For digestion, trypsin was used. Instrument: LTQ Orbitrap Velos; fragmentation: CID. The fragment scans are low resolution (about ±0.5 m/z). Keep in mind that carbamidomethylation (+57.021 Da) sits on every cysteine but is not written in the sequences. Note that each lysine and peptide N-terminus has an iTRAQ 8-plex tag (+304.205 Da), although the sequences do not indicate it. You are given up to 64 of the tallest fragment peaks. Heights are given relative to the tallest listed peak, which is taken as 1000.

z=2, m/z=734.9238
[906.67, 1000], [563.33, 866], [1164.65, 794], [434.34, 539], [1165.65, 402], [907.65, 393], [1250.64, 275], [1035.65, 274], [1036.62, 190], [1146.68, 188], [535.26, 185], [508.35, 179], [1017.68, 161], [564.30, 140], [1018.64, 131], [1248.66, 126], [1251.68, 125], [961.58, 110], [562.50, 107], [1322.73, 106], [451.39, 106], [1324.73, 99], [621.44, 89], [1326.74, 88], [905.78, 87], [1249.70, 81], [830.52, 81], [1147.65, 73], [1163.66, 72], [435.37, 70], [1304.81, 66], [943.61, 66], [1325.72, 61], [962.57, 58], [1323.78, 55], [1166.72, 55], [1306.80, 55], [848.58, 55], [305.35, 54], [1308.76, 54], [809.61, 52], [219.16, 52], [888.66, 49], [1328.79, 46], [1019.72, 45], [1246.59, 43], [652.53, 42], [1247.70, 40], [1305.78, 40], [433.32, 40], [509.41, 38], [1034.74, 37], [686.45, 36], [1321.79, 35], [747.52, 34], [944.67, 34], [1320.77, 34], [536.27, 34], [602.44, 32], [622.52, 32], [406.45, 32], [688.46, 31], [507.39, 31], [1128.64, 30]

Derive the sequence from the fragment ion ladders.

At charge 2+, a precursor m/z of 734.9238 gives a neutral mass of 1467.833 Da.

y ladder, read from the C-terminal end, beginning with water plus a proton (19.018):
y1 451.39: +432.37 = K(+304.21)
y2 508.35: +56.96 = G
y3 621.44: +113.09 = L/I
y5 809.61: +188.17 = possibly G + M, or S + T (order not shown)
y6 906.67: +97.06 = P
y7 1035.65: +128.98 = E
The last y ion falls 433.19 short of MH+, which corresponds to E with the terminal +304.21

For the b series, read from the N-terminus and start from a proton (1.007):
b1 434.34: +433.33 = E with the terminal +304.21
b2 563.33: +128.99 = E
b4 747.52: +184.19 = possibly A + L/I, or P + S (order not shown)
b5 848.58: +101.06 = T
b6 961.58: +113.00 = L/I
The last b ion falls 489.25 short of MH+ minus water, which corresponds to possibly G + K(+304.21) (order not shown)

The complement of y 809.61 lies 87.28 from b 747.52: S

The matching peptide is EEPSTLGK; 1467.839 Da is its calculated mass. The masses do not tell L from I, so that choice is not read from the ladders.

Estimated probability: 0.99
Annotated peaks: 406.45 -> a1, 433.32 -> y1-18, 434.34 -> b1, 435.37 -> b1 iso1, 451.39 -> y1, 508.35 -> y2, 509.41 -> y2 iso1, 535.26 -> a2, 563.33 -> b2, 564.30 -> b2 iso1, 621.44 -> y3, 622.52 -> y3 iso1, 747.52 -> b4, 809.61 -> y5, 830.52 -> b5-18, 848.58 -> b5, 888.66 -> y6-18, 906.67 -> y6, 907.65 -> y6 iso1, 943.61 -> b6-18, 944.67 -> b6-18 iso1, 961.58 -> b6, 962.57 -> b6 iso1, 1017.68 -> y7-18, 1035.65 -> y7, 1036.62 -> y7 iso1